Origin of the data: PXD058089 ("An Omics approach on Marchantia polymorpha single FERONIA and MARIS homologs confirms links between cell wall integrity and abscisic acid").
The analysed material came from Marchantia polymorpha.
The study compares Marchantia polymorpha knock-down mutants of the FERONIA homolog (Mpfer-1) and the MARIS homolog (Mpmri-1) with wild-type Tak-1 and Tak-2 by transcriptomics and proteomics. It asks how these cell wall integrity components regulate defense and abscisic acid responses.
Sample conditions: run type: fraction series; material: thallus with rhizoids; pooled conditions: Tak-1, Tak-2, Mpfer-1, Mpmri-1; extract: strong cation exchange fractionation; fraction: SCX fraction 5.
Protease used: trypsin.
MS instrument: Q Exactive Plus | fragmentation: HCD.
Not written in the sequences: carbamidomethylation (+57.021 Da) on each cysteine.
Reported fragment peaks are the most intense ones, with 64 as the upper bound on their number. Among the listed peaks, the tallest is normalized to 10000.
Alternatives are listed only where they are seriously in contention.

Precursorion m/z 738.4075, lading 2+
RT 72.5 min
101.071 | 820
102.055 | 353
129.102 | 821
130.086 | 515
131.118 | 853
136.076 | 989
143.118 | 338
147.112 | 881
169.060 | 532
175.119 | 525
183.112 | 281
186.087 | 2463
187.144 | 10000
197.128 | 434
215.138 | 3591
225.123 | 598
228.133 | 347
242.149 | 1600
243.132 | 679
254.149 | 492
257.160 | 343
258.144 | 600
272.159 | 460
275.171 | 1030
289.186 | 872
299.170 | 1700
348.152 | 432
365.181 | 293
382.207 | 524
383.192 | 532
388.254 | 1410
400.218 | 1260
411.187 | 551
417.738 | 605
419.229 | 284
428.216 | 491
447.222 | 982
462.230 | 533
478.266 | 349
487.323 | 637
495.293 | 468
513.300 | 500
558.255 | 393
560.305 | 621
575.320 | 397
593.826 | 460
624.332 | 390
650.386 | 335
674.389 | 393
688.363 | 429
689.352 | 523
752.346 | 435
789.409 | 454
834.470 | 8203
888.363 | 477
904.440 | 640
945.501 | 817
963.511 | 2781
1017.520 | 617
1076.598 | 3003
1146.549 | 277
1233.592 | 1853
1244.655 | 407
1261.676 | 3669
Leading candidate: TIGQLEPSYVIQK (0.99)
Modified residues: none
Formula: C67H110N16O21
Error: -1.8 ppm
Explained intensity: 82%
Bond coverage: 10 of 12
Precursor neutral mass: 1474.800 Da
Residues the ladder does not order: T1-I2, P7-S8
Ion assignments: {"y1": 147.112, "y2": 275.171, "y3": 388.254, "y4": 487.323, "y5": 650.386, "y7": 834.470, "y7^2": 417.738, "y8": 963.511, "y9": 1076.598, "y11": 1261.676, "b2": 215.138, "b3": 272.159, "b4": 400.218, "b5": 513.300, "y1-H2O": 129.102, "y1-NH3": 130.086, "y2-H2O": 257.160, "y2-NH3": 258.144, "y8-H2O": 945.501, "y10-H2O^2": 593.826, "y11-NH3": 1244.655, "b2-H2O": 197.128, "b3-H2O": 254.149, "b4-H2O": 382.207, "b4-NH3": 383.192, "b5-H2O": 495.293, "b6-H2O": 624.332, "a2": 187.144, "internal GQ": 186.087, "internal LE-H2O": 225.123, "internal QL": 242.149, "internal LE": 243.132, "internal IGQ": 299.170, "internal PSY": 348.152, "internal GQLE": 428.216, "internal PSYV": 447.222, "internal PSYVI": 560.305, "internal PSYVIQ": 688.363, "Imm-Q": 101.071, "Imm-E": 102.055, "Imm-Y": 136.076}